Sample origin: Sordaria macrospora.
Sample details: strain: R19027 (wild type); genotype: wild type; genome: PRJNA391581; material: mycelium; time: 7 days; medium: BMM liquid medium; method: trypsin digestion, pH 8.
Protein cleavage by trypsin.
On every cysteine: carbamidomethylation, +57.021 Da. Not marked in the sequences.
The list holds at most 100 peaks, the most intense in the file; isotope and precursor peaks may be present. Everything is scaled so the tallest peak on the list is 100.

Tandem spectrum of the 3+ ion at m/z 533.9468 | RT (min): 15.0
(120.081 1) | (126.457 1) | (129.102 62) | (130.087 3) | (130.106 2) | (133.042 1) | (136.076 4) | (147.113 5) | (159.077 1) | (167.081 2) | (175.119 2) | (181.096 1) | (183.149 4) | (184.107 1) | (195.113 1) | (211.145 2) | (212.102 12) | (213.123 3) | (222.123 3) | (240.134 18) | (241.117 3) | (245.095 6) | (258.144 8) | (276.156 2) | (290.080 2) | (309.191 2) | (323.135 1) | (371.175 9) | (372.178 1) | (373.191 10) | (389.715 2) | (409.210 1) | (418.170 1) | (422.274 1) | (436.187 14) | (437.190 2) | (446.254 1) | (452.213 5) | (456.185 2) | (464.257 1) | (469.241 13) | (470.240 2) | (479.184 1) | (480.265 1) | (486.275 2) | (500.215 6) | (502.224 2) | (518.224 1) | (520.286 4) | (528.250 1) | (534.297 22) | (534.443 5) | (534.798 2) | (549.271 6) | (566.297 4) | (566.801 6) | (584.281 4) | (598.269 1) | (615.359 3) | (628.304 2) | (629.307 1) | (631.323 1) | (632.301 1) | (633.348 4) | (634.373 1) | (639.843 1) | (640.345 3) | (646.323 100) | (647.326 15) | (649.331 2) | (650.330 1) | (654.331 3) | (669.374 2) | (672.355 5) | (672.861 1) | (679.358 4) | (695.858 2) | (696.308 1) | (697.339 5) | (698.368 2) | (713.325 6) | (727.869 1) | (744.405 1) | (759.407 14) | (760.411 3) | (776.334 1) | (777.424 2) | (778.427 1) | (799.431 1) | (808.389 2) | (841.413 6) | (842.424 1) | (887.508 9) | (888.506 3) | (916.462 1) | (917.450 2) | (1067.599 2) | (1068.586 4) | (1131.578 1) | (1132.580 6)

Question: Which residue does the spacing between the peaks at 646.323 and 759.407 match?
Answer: The two peaks differ by 113.084; this matches leucine or isoleucine (L/I), residue mass 113.084.

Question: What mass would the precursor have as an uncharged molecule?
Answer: 1598.819 Da; that is (m/z − 1.00728) times 3.

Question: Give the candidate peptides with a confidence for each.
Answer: KEPNPM(ox)KIPLCEK
Estimated confidence: very high

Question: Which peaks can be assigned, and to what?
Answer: 147.113 -> y1; 276.156 -> y2; 436.187 -> y3; 549.271 -> y4; 646.323 -> y5; 759.407 -> y6; 887.508 -> y7; 1131.578 -> y9; 258.144 -> b2; 469.241 -> b4; 566.297 -> b5; 713.325 -> b6; 841.413 -> b7; 129.102 -> y1-H2O; 130.087 -> y1-NH3; 418.170 -> y3-H2O; 628.304 -> y5-H2O; 240.134 -> b2-H2O; 241.117 -> b2-NH3; 452.213 -> b4-NH3; 649.331 -> b6-CH4SO; 696.308 -> b6-NH3; 777.424 -> b7-CH4SO; 654.331 -> b11-NH3^2; 183.149 -> int. IP-CO; 184.107 -> int. PN-CO; 211.145 -> int. IP; 212.102 -> int. PN; 245.095 -> int. PM(ox); 290.080 -> int. CE; 371.175 -> int. PLC; 373.191 -> int. PM(ox)K; 486.275 -> int. PM(ox)KI; 500.215 -> int. PLCE; 133.042 -> imm C(cam); 130.106 -> y1-H2O+i; 372.178 -> int. PLC+i; 437.190 -> y3+i; 470.240 -> b4+i; 629.307 -> y5-H2O+i; 647.326 -> y5+i; 650.330 -> b6-CH4SO+i; 760.411 -> y6+i; 778.427 -> b7-CH4SO+i; 842.424 -> b7+i; 888.506 -> y7+i

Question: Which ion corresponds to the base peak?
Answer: The peak at m/z 646.323 comes from y5, that is, the last 5 residues (PLCEK), charge 1+.

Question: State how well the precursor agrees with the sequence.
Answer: Taking 533.9460 as the calculated m/z, the error equals +1.6 ppm.